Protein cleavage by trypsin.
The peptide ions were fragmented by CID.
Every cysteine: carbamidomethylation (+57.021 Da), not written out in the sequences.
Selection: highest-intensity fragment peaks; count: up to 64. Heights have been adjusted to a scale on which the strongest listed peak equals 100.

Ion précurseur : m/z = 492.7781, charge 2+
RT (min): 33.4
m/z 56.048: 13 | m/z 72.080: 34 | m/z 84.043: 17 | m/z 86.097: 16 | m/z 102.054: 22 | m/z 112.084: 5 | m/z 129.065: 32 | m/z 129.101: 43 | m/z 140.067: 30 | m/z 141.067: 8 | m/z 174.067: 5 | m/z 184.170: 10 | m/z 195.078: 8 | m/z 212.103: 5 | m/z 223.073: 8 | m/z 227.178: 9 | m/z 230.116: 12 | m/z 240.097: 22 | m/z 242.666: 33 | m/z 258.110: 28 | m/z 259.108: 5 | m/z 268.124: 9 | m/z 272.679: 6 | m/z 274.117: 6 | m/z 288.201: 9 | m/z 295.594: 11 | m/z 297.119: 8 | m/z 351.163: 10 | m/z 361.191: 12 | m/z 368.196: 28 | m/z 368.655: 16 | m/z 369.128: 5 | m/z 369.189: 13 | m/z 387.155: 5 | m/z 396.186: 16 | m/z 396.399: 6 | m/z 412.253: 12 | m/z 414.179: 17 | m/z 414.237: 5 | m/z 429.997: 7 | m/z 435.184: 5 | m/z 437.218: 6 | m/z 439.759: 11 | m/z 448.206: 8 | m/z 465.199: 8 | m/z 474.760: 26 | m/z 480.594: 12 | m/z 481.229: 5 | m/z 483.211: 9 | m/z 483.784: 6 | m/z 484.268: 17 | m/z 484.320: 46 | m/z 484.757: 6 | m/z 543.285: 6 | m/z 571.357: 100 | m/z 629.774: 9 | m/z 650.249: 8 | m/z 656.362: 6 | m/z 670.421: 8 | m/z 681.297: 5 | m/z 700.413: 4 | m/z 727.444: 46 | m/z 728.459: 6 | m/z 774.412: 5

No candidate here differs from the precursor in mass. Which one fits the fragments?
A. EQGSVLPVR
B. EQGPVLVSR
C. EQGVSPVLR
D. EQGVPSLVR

C fits best. How many b and y ions does each candidate match? 5 for A, 3 for B, 7 for C and 4 for D.

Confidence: 99%
Labelled peaks:
- 72.080: imm V
- 84.043: imm E-H2O
- 86.097: imm L/I
- 102.054: a1+
- 230.116: a2+
- 240.097: b2-H2O+
- 242.666: y4++
- 258.110: b2+
- 288.201: y2+
- 297.119: b3-H2O+
- 396.186: b4-H2O+
- 483.211: b5-H2O+
- 484.268: p-NH3++
- 484.320: y4+
- 571.357: y5+
- 670.421: y6+
- 727.444: y7+